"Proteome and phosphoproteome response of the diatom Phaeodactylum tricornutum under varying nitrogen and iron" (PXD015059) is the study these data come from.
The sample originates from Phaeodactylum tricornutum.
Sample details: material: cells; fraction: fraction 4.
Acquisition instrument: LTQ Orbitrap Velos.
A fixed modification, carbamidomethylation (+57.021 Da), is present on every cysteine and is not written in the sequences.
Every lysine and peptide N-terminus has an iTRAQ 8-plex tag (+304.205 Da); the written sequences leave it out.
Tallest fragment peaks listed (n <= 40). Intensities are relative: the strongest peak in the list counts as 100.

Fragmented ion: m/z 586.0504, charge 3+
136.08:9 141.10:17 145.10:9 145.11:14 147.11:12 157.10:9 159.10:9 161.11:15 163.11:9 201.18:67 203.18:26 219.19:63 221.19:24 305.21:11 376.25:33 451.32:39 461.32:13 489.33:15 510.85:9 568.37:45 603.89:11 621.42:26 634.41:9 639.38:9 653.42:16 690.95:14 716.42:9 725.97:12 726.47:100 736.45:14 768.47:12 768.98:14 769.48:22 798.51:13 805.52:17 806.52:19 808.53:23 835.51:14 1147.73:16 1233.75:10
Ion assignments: 451.32: y1 | 621.42: y3 | 736.45: y4 | 835.51: y5 | 634.41: y6 2+ | 690.95: y7 2+ | 376.25: b1 | 489.33: b2 | 461.32: b3 2+ | 510.85: b4 2+ | 568.37: b5 2+ | 603.89: b6 2+ | 653.42: b7 2+ | 305.21: whole tag
Rank 1: AIKVDAVK (confidence 0.99)
PTMs: only the fixed ones
Theoretical neutral mass: 1755.1386 Da
Error: -5.3 ppm
Backbone bonds with an ion: 7 of 7
Precursor neutral mass: 1755.129 Da
Residues the ladder does not order: none